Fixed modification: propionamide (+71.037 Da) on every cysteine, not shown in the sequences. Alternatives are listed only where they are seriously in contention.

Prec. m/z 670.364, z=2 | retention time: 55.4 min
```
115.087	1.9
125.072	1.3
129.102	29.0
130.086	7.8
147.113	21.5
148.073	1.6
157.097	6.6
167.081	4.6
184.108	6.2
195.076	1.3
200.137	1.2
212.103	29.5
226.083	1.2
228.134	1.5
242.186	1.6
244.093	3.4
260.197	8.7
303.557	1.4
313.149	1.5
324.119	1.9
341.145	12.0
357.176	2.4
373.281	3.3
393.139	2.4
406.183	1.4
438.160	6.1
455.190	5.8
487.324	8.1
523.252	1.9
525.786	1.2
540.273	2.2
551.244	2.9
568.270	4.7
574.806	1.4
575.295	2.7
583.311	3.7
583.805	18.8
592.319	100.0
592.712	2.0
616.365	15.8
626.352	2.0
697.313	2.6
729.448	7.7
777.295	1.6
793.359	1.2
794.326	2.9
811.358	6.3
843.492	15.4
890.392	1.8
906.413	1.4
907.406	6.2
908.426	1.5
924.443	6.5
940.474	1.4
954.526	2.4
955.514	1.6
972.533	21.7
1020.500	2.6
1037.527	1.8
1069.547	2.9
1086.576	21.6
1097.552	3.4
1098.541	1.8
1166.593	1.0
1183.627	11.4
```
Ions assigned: 129.10: a2, 130.09: y1-NH3, 147.11: y1, 157.10: b2, 184.11: internal PN-CO, 200.14: internal NI-CO, 212.10: internal PN, 226.08: internal NE-H2O, 228.13: internal NI, 242.19: y2-H2O, 244.09: internal NE, 260.20: y2, 341.15: internal PNE, 357.18: internal ENI, 373.28: y3, 455.19: internal PNEN, 487.32: y4, 568.27: internal PNENI, 583.31: y10-H2O++, 583.81: y10-NH3++, 592.32: y10++, 616.37: y5, 697.31: internal PNENIE, 729.45: y6, 843.49: y7, 954.53: y8-H2O, 955.51: y8-NH3, 972.53: y8, 1069.55: y9-NH3, 1086.58: y9, 1166.59: y10-NH3, 1183.63: y10
Peptide call: GVPNENIENLIK (very strong)
Modifications: none
Molecular formula: C58H98N16O20
Monoisotopic mass: 1338.7143 Da
Bond coverage: 10 of 11
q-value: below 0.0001
Order taken from the database: G1-V2

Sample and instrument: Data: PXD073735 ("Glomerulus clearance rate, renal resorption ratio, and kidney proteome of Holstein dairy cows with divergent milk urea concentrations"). The sample is from Bos taurus. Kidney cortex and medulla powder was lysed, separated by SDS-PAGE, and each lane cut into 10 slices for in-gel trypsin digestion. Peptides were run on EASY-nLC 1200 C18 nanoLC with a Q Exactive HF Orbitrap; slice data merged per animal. Sample conditions: strain: German Holstein; material: kidney cortex and medulla; medium: total mixed ration, 15% crude protein. Cleaved with trypsin. Source instrument: Q Exactive HF.